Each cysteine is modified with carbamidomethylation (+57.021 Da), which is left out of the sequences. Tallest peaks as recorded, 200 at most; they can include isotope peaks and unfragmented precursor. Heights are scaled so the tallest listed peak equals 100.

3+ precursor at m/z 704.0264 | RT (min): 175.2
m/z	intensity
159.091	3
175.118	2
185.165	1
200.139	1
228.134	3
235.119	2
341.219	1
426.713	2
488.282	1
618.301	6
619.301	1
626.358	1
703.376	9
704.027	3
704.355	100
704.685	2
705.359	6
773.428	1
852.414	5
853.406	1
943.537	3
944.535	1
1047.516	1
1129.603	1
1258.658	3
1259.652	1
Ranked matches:
1. RGEALVFLGWEPHPMNTR (low)
2. RGEAIVFLGWEPHPMNTR (low)
Leucine and isoleucine cannot be told apart here.
Peak identities, taking the likeliest candidate: y1+ 175.118; y5+ 618.301; y7+ 852.414; y7++ 426.713; b6+ 626.358; b7+ 773.428; b9+ 943.537; b10+ 1129.603; b11+ 1258.658; prec+++ 704.027; internal PH 235.119; W immonium 159.091; y5+ isotope 619.301; b9+ isotope 944.535; b11+ isotope 1259.652

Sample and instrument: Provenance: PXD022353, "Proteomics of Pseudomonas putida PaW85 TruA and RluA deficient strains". The sample analysed here came from Pseudomonas putida KT2440. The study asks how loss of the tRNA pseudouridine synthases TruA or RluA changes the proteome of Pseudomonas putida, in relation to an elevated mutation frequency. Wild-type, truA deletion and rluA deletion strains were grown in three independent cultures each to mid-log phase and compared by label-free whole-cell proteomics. Enzyme used for proteolysis: trypsin. Run on LTQ Orbitrap XL.